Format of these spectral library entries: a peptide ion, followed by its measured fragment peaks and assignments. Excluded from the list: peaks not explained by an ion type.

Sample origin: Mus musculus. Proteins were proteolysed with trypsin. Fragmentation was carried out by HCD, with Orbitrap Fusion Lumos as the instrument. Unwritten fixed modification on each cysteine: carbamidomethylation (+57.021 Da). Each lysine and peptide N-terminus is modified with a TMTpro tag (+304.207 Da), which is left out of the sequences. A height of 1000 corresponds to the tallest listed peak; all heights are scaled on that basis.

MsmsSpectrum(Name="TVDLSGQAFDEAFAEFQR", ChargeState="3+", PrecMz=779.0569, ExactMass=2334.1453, mz=[620.357,733.442,797.397,1259.575,1112.500,120.081,650.325,820.473,868.431,1005.556,175.119,997.481,877.495,505.331,450.245,1076.592,579.289,406.261,273.119,1330.603,263.103,802.463,186.087,191.118,316.114,145.061,433.220,859.484,286.151,392.144,245.077,979.461,201.087,219.113], int=[1000,577,359,343,322,274,256,232,230,221,213,196,194,189,174,161,161,159,137,134,129,112,108,106,86,82,73,71,70,69,64,64,52,43], ann=["b(3)","b(4)","y(6)","y(10)","y(9)","imm(F)","y(5)","b(5)","y(7)","b(7)","y(1)","y(8)","b(6)","b(2)","y(3)","b(8)","y(4)","b(1)","int SGQ","y(11)","int FD","b(5)-H2O","int GQ","int AF-CO","int DEA","int SG","y(3)-NH3","b(6)-H2O","y(2)-NH3","int FDE","int DE","y(8)-H2O","int EA","int AF"])
Confidence in the match: 0.99

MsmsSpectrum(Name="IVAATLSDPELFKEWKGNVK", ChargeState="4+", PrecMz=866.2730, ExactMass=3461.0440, mz=[418.299,1075.635,451.321,305.215,796.481,517.368,721.454,659.444,588.406,760.492,1194.219,390.304,120.081,742.479,855.563,960.606,227.103,670.424,1339.831,1057.625,550.389,1024.633,1468.875,1048.605], int=[1000,965,912,681,671,638,630,594,562,506,410,370,266,218,210,180,174,154,152,129,119,116,109,108], ann=["b(1)","b(8)","y(1)","tag ion","y(12)+++","b(2)","y(4)","b(4)","b(3)","b(5)","y(12)++","a(1)","imm(F)","b(5)-H2O","b(6)-H2O","b(7)","int PE","y(6)++","y(6)","b(8)-H2O","y(2)","y(9)++","y(7)","int PELFKE"])
Confidence in the match: 0.99